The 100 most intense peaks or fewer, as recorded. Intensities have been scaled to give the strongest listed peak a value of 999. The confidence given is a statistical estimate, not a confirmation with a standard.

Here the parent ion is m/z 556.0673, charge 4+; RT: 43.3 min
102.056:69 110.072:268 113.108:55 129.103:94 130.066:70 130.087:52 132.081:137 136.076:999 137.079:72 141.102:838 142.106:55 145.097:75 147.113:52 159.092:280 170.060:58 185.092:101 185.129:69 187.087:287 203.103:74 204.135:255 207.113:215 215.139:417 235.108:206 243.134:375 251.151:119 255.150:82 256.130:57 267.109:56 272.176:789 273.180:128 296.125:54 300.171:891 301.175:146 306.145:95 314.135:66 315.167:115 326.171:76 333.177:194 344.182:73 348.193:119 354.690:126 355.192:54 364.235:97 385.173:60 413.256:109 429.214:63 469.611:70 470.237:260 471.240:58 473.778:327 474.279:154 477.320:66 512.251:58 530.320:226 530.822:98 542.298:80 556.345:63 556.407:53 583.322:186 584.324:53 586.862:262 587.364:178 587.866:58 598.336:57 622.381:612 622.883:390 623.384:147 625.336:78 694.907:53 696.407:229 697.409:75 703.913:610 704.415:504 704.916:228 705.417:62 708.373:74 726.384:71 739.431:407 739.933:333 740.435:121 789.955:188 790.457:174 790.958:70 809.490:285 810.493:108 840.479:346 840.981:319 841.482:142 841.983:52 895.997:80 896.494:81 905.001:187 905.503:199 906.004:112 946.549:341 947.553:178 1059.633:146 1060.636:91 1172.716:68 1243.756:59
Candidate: LWIETTAYALLHLLLHEGK (confident)
Modified residues: none; Matched intensity: 87%
Interpreted peaks: y1 at 147.113 | y2 at 204.135 | y3 at 333.177 | y4 at 470.237 | y5 at 583.322 | y6 at 696.407 | y7 at 809.490 | y8 at 946.549 | y8(2+) at 473.778 | y9 at 1059.633 | y9(2+) at 530.320 | y10 at 1172.716 | y10(2+) at 586.862 | y11 at 1243.756 | y11(2+) at 622.381 | y12(2+) at 703.913 | y12(3+) at 469.611 | y13(2+) at 739.431 | y14(2+) at 789.955 | y15(2+) at 840.479 | y16(2+) at 905.001 | b2 at 300.171 | b3 at 413.256 | b4 at 542.298 | y1-H2O at 129.103 | y1-NH3 at 130.087 | y3-H2O at 315.167 | y12-H2O(2+) at 694.907 | y16-H2O(2+) at 895.997 | b5-H2O at 625.336 | b6-H2O at 726.384 | a2 at 272.176 | internal-TT-H2O at 185.092 | internal-AL at 185.129 | internal-TT at 203.103 | internal-AY-CO at 207.113 | internal-IE-CO at 215.139 | internal-AY at 235.108 | internal-IE at 243.134 | internal-LH at 251.151 | internal-HE at 267.109 | internal-AYA at 306.145 | internal-IET-H2O at 326.171 | internal-IET at 344.182 | internal-YAL at 348.193 | internal-LLH at 364.235 | internal-WIE at 429.214 | internal-LLHL at 477.320 | imm(E) at 102.056 | imm(H) at 110.072 | imm(Y) at 136.076 | imm(W) at 159.092 | imm(Y) 13C at 137.079 | a2 13C at 273.180 | b2 13C at 301.175 | y4 13C at 471.240 | y8(2+) 13C at 474.279 | y9(2+) 13C at 530.822 | y5 13C at 584.324 | y10(2+) 13C at 587.364 | y10(2+) 13C2 at 587.866 | y11(2+) 13C at 622.883 | y11(2+) 13C2 at 623.384 | y6 13C at 697.409 | y12(2+) 13C at 704.415 | y12(2+) 13C2 at 704.916 | y12(2+) 13C3 at 705.417 | y13(2+) 13C at 739.933 | y13(2+) 13C2 at 740.435 | y14(2+) 13C at 790.457 | y14(2+) 13C2 at 790.958 | y7 13C at 810.493 | y15(2+) 13C at 840.981 | y15(2+) 13C2 at 841.482 | y15(2+) 13C3 at 841.983 | y16-H2O(2+) 13C at 896.494 | y16(2+) 13C at 905.503 | y16(2+) 13C2 at 906.004 | y8 13C at 947.553 | y9 13C at 1060.636

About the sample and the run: In terms of species, the sample is from Homo sapiens. The sample: material: blood plasma. Acquired with HCD fragmentation.